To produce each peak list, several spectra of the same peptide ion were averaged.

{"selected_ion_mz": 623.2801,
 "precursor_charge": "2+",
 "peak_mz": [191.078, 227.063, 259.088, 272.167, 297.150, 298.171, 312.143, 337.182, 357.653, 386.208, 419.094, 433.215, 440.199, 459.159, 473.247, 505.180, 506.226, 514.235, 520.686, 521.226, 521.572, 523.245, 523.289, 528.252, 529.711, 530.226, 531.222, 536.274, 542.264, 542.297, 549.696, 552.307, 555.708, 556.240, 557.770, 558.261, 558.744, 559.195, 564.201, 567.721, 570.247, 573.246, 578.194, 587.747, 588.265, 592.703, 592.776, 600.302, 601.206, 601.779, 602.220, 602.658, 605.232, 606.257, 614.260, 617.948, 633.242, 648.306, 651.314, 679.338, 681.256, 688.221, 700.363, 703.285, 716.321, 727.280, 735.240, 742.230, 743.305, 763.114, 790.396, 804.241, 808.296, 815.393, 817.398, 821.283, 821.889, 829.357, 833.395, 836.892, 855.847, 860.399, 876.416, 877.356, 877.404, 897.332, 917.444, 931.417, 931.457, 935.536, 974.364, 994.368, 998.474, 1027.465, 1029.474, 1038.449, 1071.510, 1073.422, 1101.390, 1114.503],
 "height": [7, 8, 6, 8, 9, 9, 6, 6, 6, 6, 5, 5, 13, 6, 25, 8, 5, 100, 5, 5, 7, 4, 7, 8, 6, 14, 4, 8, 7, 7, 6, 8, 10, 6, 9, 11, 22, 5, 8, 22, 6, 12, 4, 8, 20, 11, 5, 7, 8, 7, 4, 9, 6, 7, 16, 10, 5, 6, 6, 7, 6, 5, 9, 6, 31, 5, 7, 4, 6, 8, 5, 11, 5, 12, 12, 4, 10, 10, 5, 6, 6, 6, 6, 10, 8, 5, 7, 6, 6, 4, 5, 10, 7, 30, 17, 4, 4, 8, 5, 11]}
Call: MSPDVQDSNPR
Certainty: 0.99
Modified residues: none
Theoretical neutral mass: 1244.5456 Da
Share of listed intensity explained: 32%
Backbone bonds with an ion: 8 of 10
Assigned peaks: 191.078 a2; 272.167 y2; 386.208 y3; 473.247 y4; 514.235 y9^2; 530.226 b5; 531.222 b5 iso1; 570.247 y5-H2O; 588.265 y5; 614.260 precursor-H2O^2; 716.321 y6; 815.393 y7; 974.364 b9; 1027.465 y9; 1114.503 y10

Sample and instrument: This one is from Zea mays. Note that fragmentation was by CID.